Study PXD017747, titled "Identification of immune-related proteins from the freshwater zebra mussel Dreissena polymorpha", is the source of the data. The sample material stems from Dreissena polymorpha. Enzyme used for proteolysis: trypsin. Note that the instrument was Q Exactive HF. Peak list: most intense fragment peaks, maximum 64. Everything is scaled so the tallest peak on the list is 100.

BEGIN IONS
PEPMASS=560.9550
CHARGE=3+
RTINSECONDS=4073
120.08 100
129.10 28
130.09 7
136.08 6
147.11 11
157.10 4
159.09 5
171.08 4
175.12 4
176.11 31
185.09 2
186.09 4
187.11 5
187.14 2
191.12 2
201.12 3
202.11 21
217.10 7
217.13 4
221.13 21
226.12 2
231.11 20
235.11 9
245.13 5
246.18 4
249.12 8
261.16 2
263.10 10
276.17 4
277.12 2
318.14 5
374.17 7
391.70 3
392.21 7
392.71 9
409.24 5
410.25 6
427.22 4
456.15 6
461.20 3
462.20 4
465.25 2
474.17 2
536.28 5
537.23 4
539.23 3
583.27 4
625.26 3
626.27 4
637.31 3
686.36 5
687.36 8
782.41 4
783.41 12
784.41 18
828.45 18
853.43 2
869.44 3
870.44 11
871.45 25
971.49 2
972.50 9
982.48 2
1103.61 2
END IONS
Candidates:
1. FDVSEFKPDEIQVK (confidence 0.90)
Chemical formula: C77H117N17O25
Precursor error: +1.5 ppm
Cleavages seen: 5 of 13
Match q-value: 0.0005
From protein: SHSP domain-containing protein (DPMN_007994, A0A9D4RWX0)
Residues: 91-104
Protein's organism: Dreissena polymorpha
Residues the ladder does not order: F1-D2, V3-E5, F6-K7, P8-Q12
Identified fragments: y1 at 147.11 | y2 at 246.18 | y7 at 828.45 | y9 at 1103.61 | b2 at 263.10 | y1-H2O at 129.10 | y1-NH3 at 130.09 | a2 at 235.11 | int PDEIQ at 583.27 | immonium F at 120.08